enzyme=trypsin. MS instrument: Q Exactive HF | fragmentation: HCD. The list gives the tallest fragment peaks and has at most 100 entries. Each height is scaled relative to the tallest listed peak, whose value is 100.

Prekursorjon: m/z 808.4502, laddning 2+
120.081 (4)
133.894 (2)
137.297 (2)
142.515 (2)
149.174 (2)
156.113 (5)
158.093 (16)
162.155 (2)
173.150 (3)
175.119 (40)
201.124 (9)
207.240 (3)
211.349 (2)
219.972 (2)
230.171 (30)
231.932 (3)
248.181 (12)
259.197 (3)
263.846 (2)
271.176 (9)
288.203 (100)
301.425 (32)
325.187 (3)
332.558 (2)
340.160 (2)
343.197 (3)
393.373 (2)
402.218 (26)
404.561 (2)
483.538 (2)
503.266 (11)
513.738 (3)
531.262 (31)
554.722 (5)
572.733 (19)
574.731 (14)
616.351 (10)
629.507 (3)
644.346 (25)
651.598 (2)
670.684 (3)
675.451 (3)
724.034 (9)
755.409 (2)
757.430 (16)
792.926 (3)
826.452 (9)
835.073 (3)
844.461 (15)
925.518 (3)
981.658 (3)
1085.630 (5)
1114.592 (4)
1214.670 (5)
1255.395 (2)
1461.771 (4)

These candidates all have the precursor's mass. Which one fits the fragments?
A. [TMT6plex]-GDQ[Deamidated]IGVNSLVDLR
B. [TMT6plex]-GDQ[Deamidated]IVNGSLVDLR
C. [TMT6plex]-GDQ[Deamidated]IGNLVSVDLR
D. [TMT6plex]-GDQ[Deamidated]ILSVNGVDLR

Candidate D.

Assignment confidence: 99%
Peak assignments:
288.20	y2
175.12	y1
531.26	b3
230.17	tag ion
402.22	b2
644.35	b4
757.43	b5
158.09	y1-NH3
844.46	b6
503.27	a3
616.35	a4
201.12	int LS
271.18	y2-NH3
826.45	b6-H2O
1214.67	y11
1085.63	y10
1114.59	b9
259.20	a1
925.52	b7-H2O
755.41	y7-NH3